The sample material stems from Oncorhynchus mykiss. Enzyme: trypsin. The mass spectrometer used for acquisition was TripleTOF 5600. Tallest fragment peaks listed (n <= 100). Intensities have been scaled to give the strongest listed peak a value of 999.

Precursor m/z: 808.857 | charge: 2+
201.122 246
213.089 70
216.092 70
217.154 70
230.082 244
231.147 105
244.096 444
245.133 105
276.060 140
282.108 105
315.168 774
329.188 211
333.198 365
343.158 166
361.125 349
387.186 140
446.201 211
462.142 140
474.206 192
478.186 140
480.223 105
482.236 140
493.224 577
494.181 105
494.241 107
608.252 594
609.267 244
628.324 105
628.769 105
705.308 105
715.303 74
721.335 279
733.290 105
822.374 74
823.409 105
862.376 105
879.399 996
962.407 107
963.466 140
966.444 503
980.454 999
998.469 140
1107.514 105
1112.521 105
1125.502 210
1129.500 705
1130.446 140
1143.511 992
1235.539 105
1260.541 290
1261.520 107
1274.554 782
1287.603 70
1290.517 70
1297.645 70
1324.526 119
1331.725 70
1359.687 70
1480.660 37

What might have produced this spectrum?
  GGDIMYTGTIDC(cam)WK	98%

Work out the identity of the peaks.
y2 at 333.198 | y3 at 493.224 | y4 at 608.252 | y5 at 721.335 | y6 at 822.374 | y7 at 879.399 | y8 at 980.454 | y9 at 1143.511 | y10 at 1274.554 | b3 at 230.082 | b4 at 343.158 | b5 at 474.206 | y7-NH3 at 862.376 | y9-H2O at 1125.502 | y10-H2O++ at 628.769 | a4 at 315.168 | IM internal at 245.133 | GTID internal at 387.186 | DC(cam)W internal at 462.142

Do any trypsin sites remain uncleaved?
Missed cleavages: none.

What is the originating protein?
Solute carrier family 25 member 43 (slc25a5, A0A8C7RTM2), residues 531 to 544; number of other genes with the same peptide: 2.